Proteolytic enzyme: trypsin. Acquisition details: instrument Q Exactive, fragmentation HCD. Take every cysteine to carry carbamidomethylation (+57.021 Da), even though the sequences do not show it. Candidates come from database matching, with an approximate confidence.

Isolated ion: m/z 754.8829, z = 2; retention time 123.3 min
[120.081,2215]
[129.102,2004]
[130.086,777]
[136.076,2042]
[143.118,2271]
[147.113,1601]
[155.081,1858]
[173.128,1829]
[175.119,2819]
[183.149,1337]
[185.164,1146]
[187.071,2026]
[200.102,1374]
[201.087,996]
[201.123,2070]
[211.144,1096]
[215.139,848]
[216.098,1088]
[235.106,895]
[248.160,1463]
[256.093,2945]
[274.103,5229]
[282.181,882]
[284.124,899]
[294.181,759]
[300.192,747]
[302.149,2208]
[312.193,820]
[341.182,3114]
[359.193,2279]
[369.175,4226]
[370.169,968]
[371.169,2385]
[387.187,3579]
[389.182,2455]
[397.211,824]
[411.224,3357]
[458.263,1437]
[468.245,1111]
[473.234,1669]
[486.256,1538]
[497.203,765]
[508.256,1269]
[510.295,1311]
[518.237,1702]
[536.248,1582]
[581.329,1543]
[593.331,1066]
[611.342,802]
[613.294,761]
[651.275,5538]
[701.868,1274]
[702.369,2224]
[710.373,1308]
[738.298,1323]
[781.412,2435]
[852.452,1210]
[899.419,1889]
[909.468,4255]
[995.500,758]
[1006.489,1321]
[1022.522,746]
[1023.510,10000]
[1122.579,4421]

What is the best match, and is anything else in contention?
ADSLVNGAAQ[Deamidated]AVYTK (confidence 0.99)

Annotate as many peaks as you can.
147.11 [y1] | 248.16 [y2] | 411.22 [y3] | 510.30 [y4] | 581.33 [y5] | 710.37 [y6] | 781.41 [y7] | 852.45 [y8] | 909.47 [y9] | 1023.51 [y10] | 1122.58 [y11] | 187.07 [b2] | 274.10 [b3] | 387.19 [b4] | 486.26 [b5] | 129.10 [y1-H2O] | 130.09 [y1-NH3] | 1006.49 [y10-NH3] | 256.09 [b3-H2O] | 369.18 [b4-H2O] | 468.25 [b5-H2O] | 359.19 [a4] | 458.26 [a5] | 173.13 [int SL-CO] | 200.10 [int GAA] | 201.09 [int AQ[Deamidated]] | 201.12 [int SL] | 282.18 [int SLV-H2O] | 300.19 [int SLV] | 136.08 [Imm-Y]

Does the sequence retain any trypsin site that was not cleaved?
There are none.